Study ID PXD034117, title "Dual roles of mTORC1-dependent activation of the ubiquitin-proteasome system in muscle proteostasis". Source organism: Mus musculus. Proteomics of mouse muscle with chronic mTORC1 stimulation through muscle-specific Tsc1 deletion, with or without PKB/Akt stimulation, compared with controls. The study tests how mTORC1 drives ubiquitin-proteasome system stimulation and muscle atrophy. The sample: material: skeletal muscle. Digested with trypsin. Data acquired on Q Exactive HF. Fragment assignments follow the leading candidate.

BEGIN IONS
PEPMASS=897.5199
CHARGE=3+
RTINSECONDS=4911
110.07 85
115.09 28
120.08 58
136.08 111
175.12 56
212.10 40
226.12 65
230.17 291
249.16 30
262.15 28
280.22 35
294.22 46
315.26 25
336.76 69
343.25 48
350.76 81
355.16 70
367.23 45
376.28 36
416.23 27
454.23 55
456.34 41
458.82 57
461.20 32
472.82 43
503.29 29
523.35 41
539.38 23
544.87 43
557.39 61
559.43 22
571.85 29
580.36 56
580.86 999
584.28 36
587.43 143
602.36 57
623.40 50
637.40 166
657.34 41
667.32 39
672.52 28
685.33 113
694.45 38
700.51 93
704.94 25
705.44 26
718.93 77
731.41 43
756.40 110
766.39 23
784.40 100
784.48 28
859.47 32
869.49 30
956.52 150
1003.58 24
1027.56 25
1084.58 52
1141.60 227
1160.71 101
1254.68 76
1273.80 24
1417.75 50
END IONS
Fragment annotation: 175.12 is y1; 262.15 is y2; 503.29 is y4; 602.36 is y5; 731.41 is y6; 859.47 is y7; 956.52 is y8; 1027.56 is y9; 1084.58 is y10; 1141.60 is y11; 1254.68 is y12; 1417.75 is y13; 587.43 is b1; 294.22 is b1^2; 700.51 is b2; 350.76 is b2^2; 472.82 is b4^2; 523.35 is b5^2; 1160.71 is b6; 580.86 is b6^2; 1273.80 is b7; 637.40 is b7^2; 718.93 is b8^2; 571.85 is b6-18^2; 559.43 is a1; 672.52 is a2; 226.12 is int. PQ; 355.16 is int. PQE; 454.23 is int. PQEV; 461.20 is int. PFTD; 120.08 is imm F; 136.08 is imm Y; 230.17 is tag ion
Interpretation: (tmt)-K(tmt)IPFTDIYIGGAPQEVLQSR, very high
PTMs: a TMT 6/10/11-plex tag on the N-terminus and a TMT 6/10/11-plex tag on K1; Molecular formula: C118[13C]8H202N28[15N]2O34; Precursor error: +6.3 ppm; From protein: Laminin subunit alpha-4 (Lama4, P97927); Residues: 1162-1181; Organism: Mus musculus; Residues whose order the peaks leave open: P3-F4, L17-Q18